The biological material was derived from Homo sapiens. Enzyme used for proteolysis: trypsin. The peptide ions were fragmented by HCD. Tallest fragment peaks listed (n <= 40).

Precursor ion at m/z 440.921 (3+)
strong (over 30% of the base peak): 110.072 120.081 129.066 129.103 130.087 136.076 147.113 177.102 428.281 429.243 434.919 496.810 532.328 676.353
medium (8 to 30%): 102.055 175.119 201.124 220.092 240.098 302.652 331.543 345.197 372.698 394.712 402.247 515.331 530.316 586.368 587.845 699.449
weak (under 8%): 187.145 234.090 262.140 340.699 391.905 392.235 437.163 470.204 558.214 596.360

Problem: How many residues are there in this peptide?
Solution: 11 residues in total.

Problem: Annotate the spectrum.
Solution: 175.119 -> y1 | 402.247 -> y3 | 515.331 -> y4 | 586.368 -> y5 | 699.449 -> y6 | 428.281 -> y7^2+ | 496.810 -> y8^2+ | 331.543 -> y8^3+ | 532.328 -> y9^2+ | 596.360 -> y10^2+ | 587.845 -> y10-17^2+ | 240.098 -> b2-18 | 302.652 -> b5-18^2+ | 394.712 -> b7-18^2+ | 102.055 -> a1 | 434.919 -> prec-18^3+ | 110.072 -> Imm-H

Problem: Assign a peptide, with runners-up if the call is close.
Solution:
- EQAHRIALNLR [99%]